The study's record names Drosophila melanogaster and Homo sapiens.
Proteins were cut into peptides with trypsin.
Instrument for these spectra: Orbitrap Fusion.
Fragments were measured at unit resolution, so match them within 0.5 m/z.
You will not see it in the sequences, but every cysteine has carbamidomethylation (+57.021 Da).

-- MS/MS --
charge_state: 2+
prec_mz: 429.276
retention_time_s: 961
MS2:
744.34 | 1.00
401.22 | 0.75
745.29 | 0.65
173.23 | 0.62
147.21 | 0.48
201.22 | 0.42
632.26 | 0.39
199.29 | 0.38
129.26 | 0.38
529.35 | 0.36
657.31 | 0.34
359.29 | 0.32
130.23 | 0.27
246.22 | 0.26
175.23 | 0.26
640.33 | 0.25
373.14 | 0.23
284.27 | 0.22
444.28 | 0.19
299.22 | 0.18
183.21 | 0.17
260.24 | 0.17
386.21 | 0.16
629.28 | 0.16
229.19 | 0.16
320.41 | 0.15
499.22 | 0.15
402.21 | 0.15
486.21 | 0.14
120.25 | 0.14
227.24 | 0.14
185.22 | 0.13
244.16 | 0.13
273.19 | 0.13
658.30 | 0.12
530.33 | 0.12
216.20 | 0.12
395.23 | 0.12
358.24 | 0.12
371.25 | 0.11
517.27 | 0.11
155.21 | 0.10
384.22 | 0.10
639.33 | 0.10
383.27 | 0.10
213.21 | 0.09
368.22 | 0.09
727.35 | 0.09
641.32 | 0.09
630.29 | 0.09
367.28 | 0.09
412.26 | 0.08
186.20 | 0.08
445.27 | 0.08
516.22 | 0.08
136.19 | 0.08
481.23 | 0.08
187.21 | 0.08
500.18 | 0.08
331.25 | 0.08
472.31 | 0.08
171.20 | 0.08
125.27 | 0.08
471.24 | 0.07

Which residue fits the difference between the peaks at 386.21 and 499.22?
The peaks are 113.01 apart, matching leucine or isoleucine (L/I) with residue mass 113.08.

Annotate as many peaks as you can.
y1+ +K (147.21) | y2+ +V (246.22) | y3+ +L (359.29) | y4+ +I (472.31) | y5+ +G (529.35) | y6+ +Q (657.31) | y7+ +S (744.34) | b2+ +LS (201.22) | b4+ +QG (386.21) | b5+ +I (499.22) | y1-H2O+ (129.26) | y2-NH3+ (229.19) | b2-H2O+ (183.21) | b4-H2O+ (368.22) | b5-H2O+ (481.23) | a2+ (173.23) | a5+ (471.24) | y5+ 13C (530.33) | y6+ 13C (658.30)

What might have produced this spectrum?
LSQGILVK (confident)